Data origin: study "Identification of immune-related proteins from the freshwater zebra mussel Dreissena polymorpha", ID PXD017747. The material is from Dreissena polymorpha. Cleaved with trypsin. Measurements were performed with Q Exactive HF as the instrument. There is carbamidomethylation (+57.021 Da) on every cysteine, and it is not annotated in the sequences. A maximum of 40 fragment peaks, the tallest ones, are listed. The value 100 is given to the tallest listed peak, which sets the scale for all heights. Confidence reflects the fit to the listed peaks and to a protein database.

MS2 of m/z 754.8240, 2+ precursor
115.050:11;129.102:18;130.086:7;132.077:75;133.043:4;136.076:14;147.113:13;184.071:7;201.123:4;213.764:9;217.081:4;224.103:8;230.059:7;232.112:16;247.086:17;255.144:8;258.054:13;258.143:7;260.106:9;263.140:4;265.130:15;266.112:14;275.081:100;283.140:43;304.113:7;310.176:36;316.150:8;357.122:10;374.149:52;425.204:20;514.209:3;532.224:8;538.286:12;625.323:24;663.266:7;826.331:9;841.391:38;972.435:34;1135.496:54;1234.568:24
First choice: NCVYMSESLDYK
Match probability: 0.99
Modifications: only the fixed ones | Mass error: +0.7 ppm | Bond coverage: 9 of 11 | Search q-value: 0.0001
Assignments:
275.081	b2
1135.496	y9
374.149	b3
841.391	y7
310.176	y2
972.435	y8
625.323	y5
1234.568	y10
425.204	y3
129.102	y1-H2O
247.086	a2
232.112	CV-CO internal
136.076	immonium Y
147.113	y1
258.054	b2-NH3
538.286	y4
357.122	b3-NH3
260.106	CV internal
316.150	SLD internal
304.113	SES internal
130.086	y1-NH3
133.043	immonium C(cam)
217.081	SE internal
201.123	SL internal
263.140	VY internal